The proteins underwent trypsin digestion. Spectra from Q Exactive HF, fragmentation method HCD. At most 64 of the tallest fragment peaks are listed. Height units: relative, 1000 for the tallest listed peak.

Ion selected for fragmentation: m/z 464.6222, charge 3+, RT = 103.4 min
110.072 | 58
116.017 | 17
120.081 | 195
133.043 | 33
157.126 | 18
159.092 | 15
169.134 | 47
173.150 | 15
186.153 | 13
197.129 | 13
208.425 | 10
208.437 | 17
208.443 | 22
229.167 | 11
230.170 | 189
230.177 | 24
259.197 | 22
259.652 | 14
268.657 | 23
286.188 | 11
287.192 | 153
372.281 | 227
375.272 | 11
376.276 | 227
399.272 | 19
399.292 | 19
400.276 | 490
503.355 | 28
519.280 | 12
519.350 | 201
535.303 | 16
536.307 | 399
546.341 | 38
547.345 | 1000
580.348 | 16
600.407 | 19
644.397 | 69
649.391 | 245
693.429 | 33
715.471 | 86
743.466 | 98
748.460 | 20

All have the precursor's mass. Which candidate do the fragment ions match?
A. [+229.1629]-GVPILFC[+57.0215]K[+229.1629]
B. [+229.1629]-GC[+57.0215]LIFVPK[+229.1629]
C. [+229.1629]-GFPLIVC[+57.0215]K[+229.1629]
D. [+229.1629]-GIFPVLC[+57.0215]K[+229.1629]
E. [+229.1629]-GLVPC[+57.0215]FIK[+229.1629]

The answer is D. Matched ions (b and y): 4 for A, 2 for B, 6 for C, 10 for D and 3 for E.

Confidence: high
Annotated peaks:
- imm(F), 120.081
- imm(C(cam)), 133.043
- int PV-CO, 169.134
- int PV, 197.129
- intact tag, 230.170
- a1, 259.197
- y2(2+), 268.657
- b1, 287.192
- a2, 372.281
- y1, 376.276
- b2, 400.276
- y2-NH3, 519.280
- a3, 519.350
- y2, 536.307
- b3, 547.345
- b4, 644.397
- y3, 649.391
- a5, 715.471
- b5, 743.466
- y4, 748.460